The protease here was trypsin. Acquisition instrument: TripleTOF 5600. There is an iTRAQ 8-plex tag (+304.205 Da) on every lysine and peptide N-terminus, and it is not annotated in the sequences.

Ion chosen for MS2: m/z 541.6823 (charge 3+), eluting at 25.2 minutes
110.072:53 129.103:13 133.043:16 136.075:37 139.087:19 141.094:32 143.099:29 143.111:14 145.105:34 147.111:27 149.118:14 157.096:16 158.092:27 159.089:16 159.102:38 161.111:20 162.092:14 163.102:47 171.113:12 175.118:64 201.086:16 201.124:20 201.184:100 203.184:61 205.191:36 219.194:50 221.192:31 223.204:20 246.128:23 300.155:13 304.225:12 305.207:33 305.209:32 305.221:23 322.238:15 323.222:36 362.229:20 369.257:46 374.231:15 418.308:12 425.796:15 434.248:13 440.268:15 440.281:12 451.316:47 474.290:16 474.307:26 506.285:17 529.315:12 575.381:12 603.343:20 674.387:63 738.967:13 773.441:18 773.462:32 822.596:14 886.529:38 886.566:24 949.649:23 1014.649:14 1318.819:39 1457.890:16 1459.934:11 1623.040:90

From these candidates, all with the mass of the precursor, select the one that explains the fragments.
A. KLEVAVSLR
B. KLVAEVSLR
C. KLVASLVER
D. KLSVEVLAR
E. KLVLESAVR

B fits best.

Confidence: 99%
Peak labels:
158.092: y1-NH3
175.118: y1
300.155: VAE internal
305.209: tag ion
369.257: b1 2+
425.796: b2 2+
474.307: y4
575.381: b5 2+
603.343: y5
674.387: y6
773.441: y7
822.596: a2
886.529: y8
949.649: b3
1318.819: b7-NH3
1623.040: p